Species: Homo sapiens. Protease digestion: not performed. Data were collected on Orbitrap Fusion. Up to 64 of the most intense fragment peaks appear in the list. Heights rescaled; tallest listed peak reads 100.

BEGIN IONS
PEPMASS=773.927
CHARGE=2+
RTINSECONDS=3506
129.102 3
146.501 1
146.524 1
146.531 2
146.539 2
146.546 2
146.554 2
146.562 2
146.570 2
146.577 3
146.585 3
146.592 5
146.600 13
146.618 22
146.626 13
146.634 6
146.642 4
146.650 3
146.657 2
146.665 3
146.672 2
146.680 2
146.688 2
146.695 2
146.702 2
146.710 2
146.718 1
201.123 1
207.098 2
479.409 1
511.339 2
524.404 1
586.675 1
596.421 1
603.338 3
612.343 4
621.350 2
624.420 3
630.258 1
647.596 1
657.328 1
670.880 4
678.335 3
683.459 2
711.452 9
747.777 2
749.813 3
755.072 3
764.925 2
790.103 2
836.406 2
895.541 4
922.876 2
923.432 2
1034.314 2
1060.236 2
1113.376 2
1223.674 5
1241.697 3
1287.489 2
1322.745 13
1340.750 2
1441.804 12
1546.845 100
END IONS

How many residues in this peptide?
15 residues long.

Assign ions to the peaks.
207.098 = y2, 511.339 = b4, 612.343 = b12-H2O++, 621.350 = b12++, 624.420 = b5, 670.880 = b13++, 683.459 = a6, 711.452 = b6, 764.925 = precursor-H2O++, 836.406 = y9, 895.541 = b8, 923.432 = y10, 1223.674 = b12-H2O, 1241.697 = b12, 1322.745 = b13-H2O, 1340.750 = b13, 1441.804 = b14, 1546.845 = precursor

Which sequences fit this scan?
RLLQISPSSGTTVTS
Confidence in the match: 0.99
Could also be: none

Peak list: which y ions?
y2, y9 and y10.